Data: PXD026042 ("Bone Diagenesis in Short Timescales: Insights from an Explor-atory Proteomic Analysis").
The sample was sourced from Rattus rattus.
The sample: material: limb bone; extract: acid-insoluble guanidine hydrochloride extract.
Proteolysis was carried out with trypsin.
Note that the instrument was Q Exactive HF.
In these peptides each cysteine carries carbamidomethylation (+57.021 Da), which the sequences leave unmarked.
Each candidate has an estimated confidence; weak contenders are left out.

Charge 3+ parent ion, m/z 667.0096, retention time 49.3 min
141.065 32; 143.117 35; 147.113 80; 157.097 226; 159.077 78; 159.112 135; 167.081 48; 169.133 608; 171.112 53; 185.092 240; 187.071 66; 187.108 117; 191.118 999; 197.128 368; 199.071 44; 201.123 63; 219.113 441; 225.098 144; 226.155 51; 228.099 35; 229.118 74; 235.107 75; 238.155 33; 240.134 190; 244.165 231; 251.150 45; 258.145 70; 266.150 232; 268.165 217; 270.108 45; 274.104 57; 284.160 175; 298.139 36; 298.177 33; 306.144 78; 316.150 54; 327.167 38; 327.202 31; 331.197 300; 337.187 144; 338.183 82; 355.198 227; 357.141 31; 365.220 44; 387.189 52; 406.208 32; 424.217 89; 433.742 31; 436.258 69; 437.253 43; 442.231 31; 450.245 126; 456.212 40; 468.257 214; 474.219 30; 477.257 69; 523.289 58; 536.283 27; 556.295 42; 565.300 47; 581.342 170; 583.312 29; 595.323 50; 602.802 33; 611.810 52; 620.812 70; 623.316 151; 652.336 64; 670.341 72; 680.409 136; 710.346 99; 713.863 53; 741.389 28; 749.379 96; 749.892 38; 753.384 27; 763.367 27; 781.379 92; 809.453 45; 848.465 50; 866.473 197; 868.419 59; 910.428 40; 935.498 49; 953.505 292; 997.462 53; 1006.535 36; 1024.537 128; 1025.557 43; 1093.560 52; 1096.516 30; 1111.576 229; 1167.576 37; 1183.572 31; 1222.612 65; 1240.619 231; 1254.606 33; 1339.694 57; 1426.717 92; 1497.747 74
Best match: AFSPVASVESASGEVLHSPK
Estimated confidence: firm
Mods: none
Elemental formula: C88H139N23O30
Calculated mass: 1998.0058 Da
Mass error: +0.6 ppm
Cleavages seen: 17 of 19
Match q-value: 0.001
Observed mass: 1998.007 Da
Specificity: one end was not made by the enzyme
Residues whose order the peaks leave open: A1-F2, P4-V5
Ion assignments:
m/z 141.07: int(AS-H2O)
m/z 143.12: int(VA-CO)
m/z 147.11: y1
m/z 157.10: y3-H2O(2+)
m/z 159.08: int(AS)
m/z 159.11: int(SV-CO)
m/z 167.08: int(SP-H2O)
m/z 169.13: int(PV-CO)
m/z 171.11: int(VA)
m/z 185.09: int(SP)
m/z 187.07: int(GE)
m/z 187.11: int(SV)
m/z 191.12: a2
m/z 197.13: int(PV)
m/z 201.12: int(VE-CO)
m/z 219.11: b2
m/z 225.10: int(HS)
m/z 226.16: y2-H2O
m/z 229.12: int(VE)
m/z 235.11: int(FS)
m/z 240.13: int(VAS-H2O)
m/z 244.17: y2
m/z 251.15: int(LH)
m/z 258.15: int(VAS)
m/z 266.15: int(SPV-H2O)
m/z 268.17: int(PVA)
m/z 274.10: int(SGE)
m/z 284.16: int(SPV)
m/z 298.14: int(SVE-H2O)
m/z 306.14: b3
m/z 316.15: int(SVE)
m/z 331.20: y3
m/z 338.18: int(LHS)
m/z 355.20: int(SPVA)
m/z 387.19: int(ASVE)
m/z 433.74: y8(2+)
m/z 437.25: int(VLHS)
m/z 450.25: y4-H2O
m/z 468.26: y4
m/z 477.26: y9(2+)
m/z 556.30: y11(2+)
m/z 565.30: y17(3+)
m/z 581.34: y5
m/z 583.31: int(PVASVE)
m/z 611.81: y12-H2O(2+)
m/z 620.81: y12(2+)
m/z 670.34: y13(2+)
m/z 680.41: y6
m/z 713.86: y14(2+)
m/z 741.39: b8-H2O
m/z 749.38: y15(2+)
m/z 809.45: y7
m/z 848.47: y8-H2O
m/z 866.47: y8
m/z 935.50: y9-H2O
m/z 953.51: y9
m/z 1006.54: y10-H2O
m/z 1024.54: y10
m/z 1093.56: y11-H2O
m/z 1111.58: y11
m/z 1222.61: y12-H2O
m/z 1240.62: y12
m/z 1339.69: y13
m/z 1426.72: y14
m/z 1497.75: y15